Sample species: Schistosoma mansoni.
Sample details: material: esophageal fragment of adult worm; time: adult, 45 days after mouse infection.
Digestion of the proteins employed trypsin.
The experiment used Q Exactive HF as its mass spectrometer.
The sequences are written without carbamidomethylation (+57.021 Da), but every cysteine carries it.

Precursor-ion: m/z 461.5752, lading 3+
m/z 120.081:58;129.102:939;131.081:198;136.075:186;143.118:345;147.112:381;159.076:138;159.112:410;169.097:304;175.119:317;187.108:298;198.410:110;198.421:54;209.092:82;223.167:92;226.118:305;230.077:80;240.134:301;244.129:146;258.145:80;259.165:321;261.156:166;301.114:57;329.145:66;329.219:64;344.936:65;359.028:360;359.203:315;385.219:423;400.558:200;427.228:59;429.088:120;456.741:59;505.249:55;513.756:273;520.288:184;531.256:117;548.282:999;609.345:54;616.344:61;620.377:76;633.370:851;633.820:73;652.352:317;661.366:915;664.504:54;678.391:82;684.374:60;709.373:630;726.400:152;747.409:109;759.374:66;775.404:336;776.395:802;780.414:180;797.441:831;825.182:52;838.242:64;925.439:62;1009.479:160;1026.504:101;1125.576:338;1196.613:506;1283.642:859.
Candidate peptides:
1) VSAVNDAGPGRPSR (firm, 99%)
PTMs: none | Chemical formula: C56H95N21O20 | Matched intensity: 41% | Cleavages seen: 8 of 13 | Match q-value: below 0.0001 | Precursor neutral mass: 1381.704 Da | Order taken from the database: N5-D6, G8-R11, P12-S13
Assigned peaks:
175.119: y1
359.203: y3
726.400: y7
797.441: y8
1026.504: y10
513.756: y10^2
1125.576: y11
1196.613: y12
1283.642: y13
187.108: b2
258.145: b3
652.352: y6-NH3
709.373: y7-NH3
780.414: y8-NH3
1009.479: y10-NH3
505.249: y10-NH3^2
169.097: b2-H2O
240.134: b3-H2O
159.112: a2
226.118: AGP internal
301.114: NDA internal
329.145: VND internal